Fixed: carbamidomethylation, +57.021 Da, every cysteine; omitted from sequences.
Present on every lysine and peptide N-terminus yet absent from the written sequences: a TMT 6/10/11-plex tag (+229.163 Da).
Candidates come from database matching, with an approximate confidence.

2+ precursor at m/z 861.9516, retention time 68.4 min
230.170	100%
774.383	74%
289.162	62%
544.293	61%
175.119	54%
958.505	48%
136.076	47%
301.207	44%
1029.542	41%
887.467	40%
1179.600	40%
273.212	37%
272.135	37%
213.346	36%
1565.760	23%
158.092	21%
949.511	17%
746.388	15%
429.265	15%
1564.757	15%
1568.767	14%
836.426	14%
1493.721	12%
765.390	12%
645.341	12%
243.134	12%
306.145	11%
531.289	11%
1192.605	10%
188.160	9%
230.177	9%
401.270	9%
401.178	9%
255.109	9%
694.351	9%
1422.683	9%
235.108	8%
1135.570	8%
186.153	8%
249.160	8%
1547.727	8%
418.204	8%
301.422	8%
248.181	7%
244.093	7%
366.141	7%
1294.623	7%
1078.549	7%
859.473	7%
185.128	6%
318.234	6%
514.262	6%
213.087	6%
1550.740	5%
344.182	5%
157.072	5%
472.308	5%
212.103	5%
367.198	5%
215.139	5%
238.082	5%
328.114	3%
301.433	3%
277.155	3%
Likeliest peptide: AQDTELAAYLENR (near certain)
Elemental formula: C71[13C]4H120N19[15N]O26; Calculated monoisotopic mass: 1721.8787 Da; Mass error: +5.8 ppm; Bond coverage: 12 of 12; Precursor neutral mass: 1721.889 Da; Order not shown by the fragments: none
What each peak is:
230.170	100% (intact tag)
774.383	74% (b5)
289.162	62% (y2)
544.293	61% (b3)
175.119	54% (y1)
958.505	48% (b7)
136.076	47% (imm Y)
301.207	44% (b1)
1029.542	41% (b8)
887.467	40% (b6)
1179.600	40% (y10)
273.212	37% (a1)
272.135	37% (y2-NH3)
213.346	36% (none)
1565.760	23% (none)
158.092	21% (y1-NH3)
949.511	17% (y8)
746.388	15% (a5)
429.265	15% (b2)
1564.757	15% (none)
1568.767	14% (none)
836.426	14% (y7)
1493.721	12% (none)
765.390	12% (y6)
645.341	12% (b4)
243.134	12% (internal-EL)
306.145	11% (internal-AAY)
531.289	11% (y4)
1192.605	10% (b9)
188.160	9% (none)
230.177	9% (none)
401.270	9% (a2)
401.178	9% (y3-NH3)
255.109	9% (none)
694.351	9% (y5)
1422.683	9% (y12)
235.108	8% (internal-AY)
1135.570	8% (none)
186.153	8% (none)
249.160	8% (internal-YL-CO)
1547.727	8% (none)
418.204	8% (y3)
301.422	8% (none)
248.181	7% (none)
244.093	7% (internal-QD)
366.141	7% (none)
1294.623	7% (y11)
1078.549	7% (y9)
859.473	7% (a6)
185.128	6% (internal-LA)
318.234	6% (none)
514.262	6% (y4-NH3)
213.087	6% (none)
1550.740	5% (none)
344.182	5% (internal-TEL)
157.072	5% (none)
472.308	5% (none)
212.103	5% (none)
367.198	5% (none)
215.139	5% (internal-EL-CO)
238.082	5% (none)
328.114	3% (none)
301.433	3% (none)
277.155	3% (internal-YL)

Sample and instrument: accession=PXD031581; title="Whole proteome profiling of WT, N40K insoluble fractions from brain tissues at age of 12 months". Sample: Mus musculus. Conditions of this sample: run type: fraction series; material: hippocampus; time: 12 months of age; extract: RIPA-insoluble fraction (8 M urea, 2% SDS); tmt mix: wild type and N40K transgenic; fraction: 30. Proteolysis was carried out with trypsin. Precursors were fragmented using HCD; instrument: Q Exactive HF.